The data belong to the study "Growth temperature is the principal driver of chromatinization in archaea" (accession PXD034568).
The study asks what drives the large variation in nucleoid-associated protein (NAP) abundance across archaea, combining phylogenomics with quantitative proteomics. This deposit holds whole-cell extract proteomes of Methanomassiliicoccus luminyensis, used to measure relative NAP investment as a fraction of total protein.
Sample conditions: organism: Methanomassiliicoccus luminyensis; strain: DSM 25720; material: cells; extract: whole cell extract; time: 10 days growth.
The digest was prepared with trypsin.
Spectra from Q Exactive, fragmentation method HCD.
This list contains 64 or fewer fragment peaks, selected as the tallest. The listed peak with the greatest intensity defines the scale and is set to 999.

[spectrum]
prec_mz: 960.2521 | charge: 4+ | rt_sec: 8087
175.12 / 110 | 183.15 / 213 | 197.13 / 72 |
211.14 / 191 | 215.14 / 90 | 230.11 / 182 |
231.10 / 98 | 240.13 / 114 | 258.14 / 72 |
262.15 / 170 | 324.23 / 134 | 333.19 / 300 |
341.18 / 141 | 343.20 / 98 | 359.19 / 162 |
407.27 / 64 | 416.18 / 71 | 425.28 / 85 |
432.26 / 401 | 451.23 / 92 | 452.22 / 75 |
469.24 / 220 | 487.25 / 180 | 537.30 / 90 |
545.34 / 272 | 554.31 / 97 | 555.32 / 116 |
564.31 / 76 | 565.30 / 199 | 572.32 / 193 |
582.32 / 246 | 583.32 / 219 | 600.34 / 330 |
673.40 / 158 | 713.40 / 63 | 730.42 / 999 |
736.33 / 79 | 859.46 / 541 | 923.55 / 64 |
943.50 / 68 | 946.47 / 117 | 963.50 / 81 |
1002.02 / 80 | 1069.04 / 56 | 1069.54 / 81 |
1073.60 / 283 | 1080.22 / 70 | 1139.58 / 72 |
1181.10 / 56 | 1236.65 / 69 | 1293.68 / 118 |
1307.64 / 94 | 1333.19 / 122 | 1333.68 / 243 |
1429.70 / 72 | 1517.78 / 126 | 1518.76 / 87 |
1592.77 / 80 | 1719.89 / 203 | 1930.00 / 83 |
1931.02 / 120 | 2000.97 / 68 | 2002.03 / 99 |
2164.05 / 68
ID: GSITQIPILTM(ox)PGDDITHPIPDLTGYITEGQIVASR isolated at M+2 - 0.98
Modifications: oxidation on M11; Elemental formula: C169H275N43O56S; Intensity explained: 69%; From protein: A-type ATP synthase subunit B (atpB, R9T4G3); Position in protein: 298-333; Observed mass: 3836.979 Da (M+2 peak); Order not fixed by the main ion series: G1-I3, P7-L9, T10-M11, P12-I20, P21-T24, I27-T28
Ion assignments: 730.42 = y7 | 859.46 = y8 | 432.26 = y4 | 600.34 = b6 | 333.19 = y3 | 1073.60 = y10 | 545.34 = y5 | 582.32 = b6-H2O | 469.24 = b5-H2O | 183.15 = IP-CO internal | 1719.89 = y16 | 211.14 = IP internal | 230.11 = TQ internal | 487.25 = b5 | 262.15 = y2 | 359.19 = b4 | 673.40 = y6 | 341.18 = b4-H2O | 324.23 = IPI internal | 1333.19 = y25++ | 1293.68 = y12 | 240.13 = b3-H2O | 175.12 = y1 | 231.10 = TE internal | 343.20 = ITQ internal | 537.30 = y10++ | 215.14 = IT internal | 425.28 = PILT internal | 258.14 = b3 | 197.13 = IT-H2O internal | 416.18 = TEGQ internal | 1236.65 = y11 | 923.55 = b9 | 713.40 = y7-NH3